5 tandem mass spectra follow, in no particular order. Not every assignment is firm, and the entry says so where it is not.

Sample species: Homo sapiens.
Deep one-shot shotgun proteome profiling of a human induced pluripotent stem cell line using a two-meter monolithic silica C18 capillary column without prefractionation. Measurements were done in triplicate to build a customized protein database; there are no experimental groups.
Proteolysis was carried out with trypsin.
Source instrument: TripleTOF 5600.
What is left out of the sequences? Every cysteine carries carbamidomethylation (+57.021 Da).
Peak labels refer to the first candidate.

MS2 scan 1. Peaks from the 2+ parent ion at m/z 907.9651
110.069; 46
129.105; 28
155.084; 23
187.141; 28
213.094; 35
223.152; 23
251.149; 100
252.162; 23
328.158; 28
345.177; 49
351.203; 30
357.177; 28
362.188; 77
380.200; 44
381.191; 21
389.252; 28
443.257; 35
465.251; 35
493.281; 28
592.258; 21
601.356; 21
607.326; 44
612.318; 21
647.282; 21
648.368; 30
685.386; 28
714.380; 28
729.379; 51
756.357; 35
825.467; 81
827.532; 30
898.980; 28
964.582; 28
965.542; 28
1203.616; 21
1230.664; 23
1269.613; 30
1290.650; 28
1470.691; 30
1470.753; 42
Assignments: 389.252 y3 | 251.149 b2 | 380.200 b3 | 493.281 b4 | 607.326 b5 | 362.188 b3-18 | 223.152 a2 | 898.980 precursor-18^2+ | 110.069 immonium H
Proposed sequence: HLEINPDHPIMETLR
Assignment confidence: very likely, 90%
Precursor error: +0.6 ppm
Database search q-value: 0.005
From protein: Putative heat shock protein HSP 90-beta-3 (HSP90AB3P, Q58FF7)

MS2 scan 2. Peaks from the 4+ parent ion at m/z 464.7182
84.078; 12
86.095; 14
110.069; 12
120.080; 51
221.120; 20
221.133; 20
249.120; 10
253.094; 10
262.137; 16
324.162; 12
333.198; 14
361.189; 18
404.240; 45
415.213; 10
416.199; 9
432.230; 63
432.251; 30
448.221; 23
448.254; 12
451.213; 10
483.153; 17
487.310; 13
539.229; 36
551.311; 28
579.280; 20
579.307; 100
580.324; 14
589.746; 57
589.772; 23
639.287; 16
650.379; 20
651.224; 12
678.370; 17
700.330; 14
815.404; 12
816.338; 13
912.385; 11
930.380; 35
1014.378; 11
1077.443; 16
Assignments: 262.137 y2 | 700.330 y6 | 930.380 y8 | 1077.443 y9 | 539.229 y9^2+ | 589.746 y10^2+ | 639.287 y11^2+ | 432.230 b4 | 579.307 b5 | 678.370 b6 | 912.385 y8-18 | 415.213 b4-17 | 333.198 a3 | 404.240 a4 | 551.311 a5 | 650.379 a6 | 253.094 int(DH) | 110.069 immonium H | 120.080 immonium F
Proposed sequence: RGFAFVTFDDHDSVDK
Assignment confidence: very likely, 90%
Precursor error: -5.4 ppm
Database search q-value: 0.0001

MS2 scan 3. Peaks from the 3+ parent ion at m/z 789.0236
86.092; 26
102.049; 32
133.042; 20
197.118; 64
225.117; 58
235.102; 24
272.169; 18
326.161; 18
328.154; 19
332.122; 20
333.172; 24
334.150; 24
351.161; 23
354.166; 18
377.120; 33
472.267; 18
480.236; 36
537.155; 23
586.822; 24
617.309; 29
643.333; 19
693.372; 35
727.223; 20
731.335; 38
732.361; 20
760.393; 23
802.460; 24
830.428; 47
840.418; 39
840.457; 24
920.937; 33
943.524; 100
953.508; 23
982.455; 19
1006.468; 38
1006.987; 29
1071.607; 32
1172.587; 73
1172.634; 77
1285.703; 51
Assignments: 617.309 y4 | 830.428 y6 | 943.524 y7 | 472.267 y7^2+ | 1172.634 y9 | 586.822 y9^2+ | 1285.703 y10 | 760.393 y12^2+ | 840.418 y13^2+ | 1006.468 y16^2+ | 354.166 b3 | 133.042 immonium C(cam)
Proposed sequence: [Gln->pyro-Glu]-QLEGDCCSFITQLVNHFWK
Assignment confidence: very likely, 90%
Precursor error: -7.5 ppm
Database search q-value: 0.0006
From protein: E3 ubiquitin-protein ligase UBR4 (UBR4, Q5T4S7)

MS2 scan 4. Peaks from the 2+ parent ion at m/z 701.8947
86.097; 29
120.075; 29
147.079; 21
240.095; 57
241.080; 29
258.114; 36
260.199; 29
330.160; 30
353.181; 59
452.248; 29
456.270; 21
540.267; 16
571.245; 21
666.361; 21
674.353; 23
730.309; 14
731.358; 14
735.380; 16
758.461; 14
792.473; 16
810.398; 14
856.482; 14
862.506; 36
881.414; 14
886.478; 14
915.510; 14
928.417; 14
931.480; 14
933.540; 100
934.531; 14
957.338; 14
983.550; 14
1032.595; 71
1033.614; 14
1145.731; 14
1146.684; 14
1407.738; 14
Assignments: 260.199 y2 | 862.506 y7 | 933.540 y8 | 1032.595 y9 | 240.095 b2-18 | 241.080 b2-17 | 353.181 b3-18 | 452.248 b4-18 | 86.097 immonium L/I
Proposed sequence: EQLVAFLENVLK
Assignment confidence: very likely, 90%
Precursor error: -8.5 ppm
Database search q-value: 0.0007
From protein: DNA polymerase subunit gamma-2 (POLG2, Q9UHN1)

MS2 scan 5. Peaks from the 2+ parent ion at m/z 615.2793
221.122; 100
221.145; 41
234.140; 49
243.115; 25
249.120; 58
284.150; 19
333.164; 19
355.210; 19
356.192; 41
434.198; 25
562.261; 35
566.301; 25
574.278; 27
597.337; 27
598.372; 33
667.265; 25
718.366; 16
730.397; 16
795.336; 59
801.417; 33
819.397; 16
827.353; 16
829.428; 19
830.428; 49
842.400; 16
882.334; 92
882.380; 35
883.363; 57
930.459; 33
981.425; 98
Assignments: 667.265 y6 | 795.336 y8 | 981.425 y10 | 249.120 b2
Proposed sequence: TFVSGACDASSK
Assignment confidence: toss-up, 55%